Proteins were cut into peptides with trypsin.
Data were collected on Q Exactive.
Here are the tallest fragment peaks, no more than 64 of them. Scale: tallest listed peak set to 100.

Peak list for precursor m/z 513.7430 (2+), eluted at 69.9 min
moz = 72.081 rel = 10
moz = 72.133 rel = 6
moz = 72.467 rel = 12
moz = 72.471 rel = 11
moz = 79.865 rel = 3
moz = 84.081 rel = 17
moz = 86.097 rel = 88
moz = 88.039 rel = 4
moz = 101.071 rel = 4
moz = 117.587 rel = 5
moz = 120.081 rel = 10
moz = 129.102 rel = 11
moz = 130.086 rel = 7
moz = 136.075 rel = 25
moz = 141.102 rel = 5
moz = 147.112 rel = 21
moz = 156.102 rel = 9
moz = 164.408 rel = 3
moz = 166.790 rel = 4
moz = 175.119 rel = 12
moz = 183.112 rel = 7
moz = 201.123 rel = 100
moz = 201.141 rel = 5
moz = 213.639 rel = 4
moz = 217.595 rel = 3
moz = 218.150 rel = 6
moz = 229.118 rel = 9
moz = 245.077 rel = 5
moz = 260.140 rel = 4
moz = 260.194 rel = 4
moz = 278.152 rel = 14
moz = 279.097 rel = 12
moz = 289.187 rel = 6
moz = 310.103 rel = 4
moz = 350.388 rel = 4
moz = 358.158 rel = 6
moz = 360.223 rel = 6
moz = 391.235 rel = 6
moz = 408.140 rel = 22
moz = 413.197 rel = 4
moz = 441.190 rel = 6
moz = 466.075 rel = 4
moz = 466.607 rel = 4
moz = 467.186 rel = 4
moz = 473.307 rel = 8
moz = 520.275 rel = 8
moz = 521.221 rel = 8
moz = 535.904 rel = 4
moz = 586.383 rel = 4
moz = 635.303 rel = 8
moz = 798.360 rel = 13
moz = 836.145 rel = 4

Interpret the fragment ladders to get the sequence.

At charge 2+, a precursor m/z of 513.7430 gives a neutral mass of 1025.471 Da.

y series (read from the C-terminus; start 19.018, water plus a proton):
y1 147.112: +128.094 = K
y2 278.152: +131.040 = M
y3 391.235: +113.083 = L/I
y4 520.275: +129.040 = E
y5 635.303: +115.028 = D
y6 798.360: +163.057 = Y
Subtract the last y ion from the whole peptide (MH+): 228.12 = possibly D + L/I, or E + V (order not shown)

These singly charged ions give only part of the sequence: <gap 228.12>YDELMK. L is written for L/I.

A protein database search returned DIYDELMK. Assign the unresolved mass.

228.12 = DI (calculated 228.111)
The peptide's calculated mass is 1025.474 Da.

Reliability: confident
Peak labels: 201.12 [a2], 86.10 [immonium L/I], 136.08 [immonium Y], 408.14 [internal YDE], 147.11 [y1], 84.08 [immonium K-NH3], 278.15 [y2], 798.36 [y6], 279.10 [internal YD], 129.10 [y1-H2O], 229.12 [b2], 521.22 [internal IYDE], 520.28 [y4], 635.30 [y5], 130.09 [y1-NH3], 391.24 [y3], 358.16 [internal DEL], 245.08 [internal DE], 260.14 [y2-H2O], 88.04 [a1]